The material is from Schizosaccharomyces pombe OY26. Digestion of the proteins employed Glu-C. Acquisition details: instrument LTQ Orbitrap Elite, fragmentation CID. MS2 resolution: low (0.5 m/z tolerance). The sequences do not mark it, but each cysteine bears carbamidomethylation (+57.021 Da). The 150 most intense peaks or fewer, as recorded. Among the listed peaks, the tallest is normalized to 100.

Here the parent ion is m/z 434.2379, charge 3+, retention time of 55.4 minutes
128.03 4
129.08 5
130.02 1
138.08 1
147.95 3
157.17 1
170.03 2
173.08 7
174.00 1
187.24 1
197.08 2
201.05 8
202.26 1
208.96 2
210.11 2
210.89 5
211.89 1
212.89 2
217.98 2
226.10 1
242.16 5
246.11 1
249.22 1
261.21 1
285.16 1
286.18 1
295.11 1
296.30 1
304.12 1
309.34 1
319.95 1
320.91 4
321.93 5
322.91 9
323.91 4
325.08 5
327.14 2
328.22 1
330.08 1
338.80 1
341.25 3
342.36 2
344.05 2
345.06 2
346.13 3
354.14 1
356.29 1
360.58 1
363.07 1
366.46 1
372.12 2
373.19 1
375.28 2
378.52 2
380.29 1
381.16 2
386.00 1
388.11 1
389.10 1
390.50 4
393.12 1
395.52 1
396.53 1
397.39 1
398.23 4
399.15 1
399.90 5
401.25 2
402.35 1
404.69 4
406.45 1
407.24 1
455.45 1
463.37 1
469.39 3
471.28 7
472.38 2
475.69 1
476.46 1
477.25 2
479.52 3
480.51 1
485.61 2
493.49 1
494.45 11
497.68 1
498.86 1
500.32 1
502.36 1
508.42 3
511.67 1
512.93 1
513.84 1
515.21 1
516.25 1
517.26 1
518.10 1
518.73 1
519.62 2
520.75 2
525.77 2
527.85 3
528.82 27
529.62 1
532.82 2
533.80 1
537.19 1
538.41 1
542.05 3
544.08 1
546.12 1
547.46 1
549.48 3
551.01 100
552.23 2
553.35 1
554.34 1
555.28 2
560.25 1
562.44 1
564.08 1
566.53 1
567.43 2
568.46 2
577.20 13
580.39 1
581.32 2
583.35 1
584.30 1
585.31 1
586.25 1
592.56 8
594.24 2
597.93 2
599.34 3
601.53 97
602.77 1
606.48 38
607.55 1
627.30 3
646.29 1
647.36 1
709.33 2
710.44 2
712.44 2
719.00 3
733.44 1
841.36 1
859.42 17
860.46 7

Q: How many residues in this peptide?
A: Length: 11 residues.

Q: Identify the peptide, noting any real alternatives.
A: VTIKPDEKELE
Certainty: confident

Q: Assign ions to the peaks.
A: y1 +E (147.95), y7 (859.42), y8²⁺ +K (494.45), y9²⁺ +I (551.01), y10²⁺ +T (601.53), b2 +VT (201.05), b10²⁺ (577.20), a2 (173.08), y7+i (860.46)

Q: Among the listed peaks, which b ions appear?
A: b2 and b10.

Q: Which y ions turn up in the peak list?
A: y1, y7, y8, y9 and y10.

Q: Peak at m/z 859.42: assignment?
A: The ion y7 accounts for m/z 859.42: the last 7 residues (PDEKELE), charge 1+.

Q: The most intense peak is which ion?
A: The peak at m/z 551.01 is assigned to y9²⁺, which represents the last 9 residues (IKPDEKELE), charge 2+.